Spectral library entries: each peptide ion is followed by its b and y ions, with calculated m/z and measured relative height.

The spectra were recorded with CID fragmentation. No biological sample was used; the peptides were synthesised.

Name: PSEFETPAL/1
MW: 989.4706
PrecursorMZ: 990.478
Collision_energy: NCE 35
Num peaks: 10
300.19 55 y3
314.13 55 b3
401.24 96 y4
461.20 150 b4
590.25 205 b5
677.35 27 y6
691.29 999 b6
788.35 82 b7
806.39 14 y7
859.38 260 b8

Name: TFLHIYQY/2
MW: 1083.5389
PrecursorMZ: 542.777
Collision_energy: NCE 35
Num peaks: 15
182.08 350 y1
249.12 100 b2
310.14 110 y2
362.21 20 b3
388.21 20 b6^2
452.24 500 b7^2
473.20 70 y3
492.25 10 y7^2
499.27 60 b4
586.29 30 y4
612.35 130 b5
723.35 60 y5
775.41 320 b6
836.43 140 y6
903.47 999 b7

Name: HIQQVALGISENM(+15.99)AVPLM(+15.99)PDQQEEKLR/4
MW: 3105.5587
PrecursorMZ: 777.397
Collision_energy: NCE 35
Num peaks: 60
268.15 20 y6^3
288.20 10 y2
339.19 40 b6^2
379.21 10 b3
395.73 40 b7^2
401.72 10 y6^2
416.30 30 y3
424.24 80 b8^2
465.75 20 y7^2
468.24 20 y11^3
480.78 110 b9^2
500.59 20 y12^3
507.27 30 b4
523.27 20 y8^2
524.30 90 b10^2
533.61 20 y13^3
545.34 10 y4
571.79 40 y9^2
588.82 30 b11^2
606.34 120 b5
644.32 180 y16^3
645.84 70 b12^2
674.38 50 y5
677.37 140 b6
687.33 80 y17^3
701.85 100 y11^2
716.34 350 y18^3
719.36 250 b13^2
750.38 999 y12^2
754.04 180 y19^3
754.88 230 b14^2
790.46 160 b7
799.91 420 y13^2
802.44 30 y6
804.41 230 b15^2
810.74 110 y21^3
834.42 110 y22^3
835.43 589 y14^2
847.48 310 b8
852.94 20 b16^2
909.48 210 b17^2
910.13 80 y24^3
930.50 50 y7
940.46 20 b25^3
952.81 50 y25^3
960.56 250 b9
965.97 350 y16^2
978.16 60 b26^3
983.00 50 b18^2
1030.49 180 y17^2
1031.53 50 b19^2
1045.53 30 y8
1047.59 100 b10
1074.01 380 y18^2
1130.55 60 y19^2
1142.58 10 y9
1159.06 40 y20^2
1176.64 50 b11
1215.60 30 y21^2
1290.68 10 b12

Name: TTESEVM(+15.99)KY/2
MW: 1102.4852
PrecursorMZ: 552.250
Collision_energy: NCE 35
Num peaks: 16
182.08 95 y1
203.10 254 b2
310.18 365 y2
332.15 63 b3
419.18 48 b4
451.20 111 y7^2
457.21 270 y3
461.71 190 b8^2
501.73 79 y8^2
647.29 95 b6
685.32 143 y5
772.35 571 y6
794.32 222 b7
901.40 999 y7
922.42 254 b8
1002.44 16 y8